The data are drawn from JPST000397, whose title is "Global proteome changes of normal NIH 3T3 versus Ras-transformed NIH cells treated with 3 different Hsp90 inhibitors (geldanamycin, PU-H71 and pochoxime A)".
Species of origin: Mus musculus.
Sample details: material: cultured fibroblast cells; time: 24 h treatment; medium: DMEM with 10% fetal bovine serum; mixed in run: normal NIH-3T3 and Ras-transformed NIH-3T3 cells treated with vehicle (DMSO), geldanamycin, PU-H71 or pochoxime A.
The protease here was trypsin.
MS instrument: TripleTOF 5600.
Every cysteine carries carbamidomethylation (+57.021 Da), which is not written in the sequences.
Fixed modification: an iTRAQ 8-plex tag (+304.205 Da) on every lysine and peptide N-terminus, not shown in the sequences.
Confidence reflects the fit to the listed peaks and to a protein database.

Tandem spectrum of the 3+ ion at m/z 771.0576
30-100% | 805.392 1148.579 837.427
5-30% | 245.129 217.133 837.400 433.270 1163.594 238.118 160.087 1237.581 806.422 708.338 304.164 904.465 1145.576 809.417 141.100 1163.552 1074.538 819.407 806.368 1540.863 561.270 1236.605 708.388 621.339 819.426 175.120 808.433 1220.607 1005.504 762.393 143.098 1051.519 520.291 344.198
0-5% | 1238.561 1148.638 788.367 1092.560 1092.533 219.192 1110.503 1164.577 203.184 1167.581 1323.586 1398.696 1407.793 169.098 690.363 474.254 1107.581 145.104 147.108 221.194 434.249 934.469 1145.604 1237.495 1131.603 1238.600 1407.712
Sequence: QSTSEPASAPFVPFSGGGQR
Posterior probability: 99%
Modifications: only the fixed ones; Calculated mass: 2310.1547 Da; Precursor error: -1.6 ppm; Matched intensity: 64%; Bonds covered: 14 of 19; From protein: Tether containing UBX domain for GLUT4 (Aspscr1, Q8VBT9); Measured neutral mass: 2310.151 Da; Order not fixed by the main ion series: S2-T3, S15-Q19
Peak annotations: y1+ 175.120; y6+ 561.270; y7+ 708.338; y8+ 805.392; y9+ 904.465; y10+ 1051.519; y11+ 1148.579; b1+ 433.270; b3+ 621.339; b4+ 708.388; b5+ 837.427; b6+ 934.469; b7+ 1005.504; b8+ 1092.560; b9+ 1163.594; b11+ 1407.712; y8-NH3+ 788.367; y17-NH3++ 837.400; b4-H2O+ 690.363; b5-H2O+ 819.407; b8-H2O+ 1074.538; b9-H2O+ 1145.576; internal PA 169.098; internal PF-CO 217.133; internal PF 245.129; internal PFV 344.198